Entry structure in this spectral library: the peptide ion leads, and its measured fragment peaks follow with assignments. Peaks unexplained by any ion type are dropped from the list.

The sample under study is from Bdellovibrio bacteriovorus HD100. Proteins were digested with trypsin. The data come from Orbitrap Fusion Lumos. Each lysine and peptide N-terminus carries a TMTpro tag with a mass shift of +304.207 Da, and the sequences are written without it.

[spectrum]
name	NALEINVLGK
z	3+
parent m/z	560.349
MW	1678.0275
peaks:
305.21 10 whole tag
419.26 9 b1
451.32 36 y1
490.29 36 b2
508.34 83 y2
603.38 36 b3
621.42 53 y3
732.42 100 b4
845.51 23 b5
959.55 22 b6
Reliability: high

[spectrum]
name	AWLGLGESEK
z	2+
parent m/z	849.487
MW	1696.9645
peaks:
305.21 37 whole tag
348.26 32 a1
376.25 100 b1
451.32 54 y1
534.33 20 a2
562.33 67 b2
580.36 26 y2
647.42 15 a3
667.39 42 y3
675.41 62 b3
732.44 46 b4
796.44 13 y4
817.52 11 a5
840.48 14 parent-H2O²⁺
845.52 37 b5
853.46 63 y5
902.54 19 b6
1023.56 75 y7
1031.58 24 b7
1118.62 15 b8
1136.64 38 y8
1247.65 21 b9
1322.72 45 y9
Reliability: high